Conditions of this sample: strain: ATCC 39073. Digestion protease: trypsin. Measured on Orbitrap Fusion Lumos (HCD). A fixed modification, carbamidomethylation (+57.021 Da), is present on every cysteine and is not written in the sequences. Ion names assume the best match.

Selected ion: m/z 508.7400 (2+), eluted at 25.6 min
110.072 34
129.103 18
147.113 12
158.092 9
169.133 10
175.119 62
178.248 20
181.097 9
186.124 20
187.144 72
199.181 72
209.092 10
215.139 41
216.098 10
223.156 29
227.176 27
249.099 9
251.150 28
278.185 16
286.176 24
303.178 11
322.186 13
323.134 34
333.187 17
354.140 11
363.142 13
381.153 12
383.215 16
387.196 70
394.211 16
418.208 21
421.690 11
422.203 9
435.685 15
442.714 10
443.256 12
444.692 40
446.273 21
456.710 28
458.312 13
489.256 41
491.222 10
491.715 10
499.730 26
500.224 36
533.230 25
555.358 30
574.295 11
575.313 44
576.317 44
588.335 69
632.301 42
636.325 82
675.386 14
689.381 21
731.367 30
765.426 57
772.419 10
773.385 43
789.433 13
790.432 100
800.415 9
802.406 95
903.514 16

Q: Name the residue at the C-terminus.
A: R, that is, arginine.

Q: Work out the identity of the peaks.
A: 175.119: y1 | 303.178: y2 | 489.256: y3 | 636.325: y4 | 773.385: y5 | 387.196: y5²⁺ | 381.153: b3 | 158.092: y1-NH3 | 442.714: y6-H2O²⁺ | 363.142: b3-H2O | 216.098: a2 | 499.730: prec-H2O²⁺ | 500.224: prec-NH3²⁺ | 110.072: imm H

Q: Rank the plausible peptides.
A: NEHFWQR, probability 99%
Probable second peptide in the scan: ILTTPTGVSK (2+, m/z 508.80): 147.113: y1 | 227.176: b2 | 588.335: y6 | 689.381: y7 | 790.432: y8 | 903.514: y9